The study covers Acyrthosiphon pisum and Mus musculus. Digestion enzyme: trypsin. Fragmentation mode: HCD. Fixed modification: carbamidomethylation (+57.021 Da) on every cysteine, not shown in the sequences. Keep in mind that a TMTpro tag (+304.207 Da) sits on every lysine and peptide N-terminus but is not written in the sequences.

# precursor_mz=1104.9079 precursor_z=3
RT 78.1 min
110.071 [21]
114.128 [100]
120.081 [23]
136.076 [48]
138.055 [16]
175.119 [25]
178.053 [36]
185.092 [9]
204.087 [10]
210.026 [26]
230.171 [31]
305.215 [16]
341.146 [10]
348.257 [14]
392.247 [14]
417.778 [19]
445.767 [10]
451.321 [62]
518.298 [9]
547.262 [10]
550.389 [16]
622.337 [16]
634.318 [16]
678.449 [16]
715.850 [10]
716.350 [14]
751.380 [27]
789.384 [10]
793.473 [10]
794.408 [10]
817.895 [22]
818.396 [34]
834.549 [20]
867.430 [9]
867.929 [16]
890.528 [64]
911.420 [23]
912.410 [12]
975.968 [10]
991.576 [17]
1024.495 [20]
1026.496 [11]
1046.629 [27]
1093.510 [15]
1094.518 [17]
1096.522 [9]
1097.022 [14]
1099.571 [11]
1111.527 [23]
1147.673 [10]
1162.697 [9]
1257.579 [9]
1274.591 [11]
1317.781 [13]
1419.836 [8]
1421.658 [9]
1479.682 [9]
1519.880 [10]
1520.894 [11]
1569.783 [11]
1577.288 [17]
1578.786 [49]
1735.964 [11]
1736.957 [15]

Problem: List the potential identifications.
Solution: STEECLSYFGVSETTGLTPDQVKR 99%

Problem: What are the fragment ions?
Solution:
ion	m/z
y1	175.119
y4	834.549
y4^2	417.778
y6	1046.629
y7	1147.673
y9	1317.781
y11	1519.880
y13	1735.964
b1	392.247
b3	622.337
b4	751.380
b5	911.420
b6	1024.495
b7	1111.527
b8	1274.591
b9	1421.658
b23^2	1569.783
b7-H2O	1093.510
int(PDQ)	341.146
immonium F	120.081
immonium Y	136.076
cleaved tag	305.215
b7-H2O 13C	1094.518
y11 13C	1520.894
y13 13C	1736.957

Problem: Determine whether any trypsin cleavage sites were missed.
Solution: Yes; the enzyme missed 1, after K23.

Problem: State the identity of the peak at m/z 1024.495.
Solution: Peak m/z 1024.495 -> b6: the first 6 residues (STEECL), charge 1+.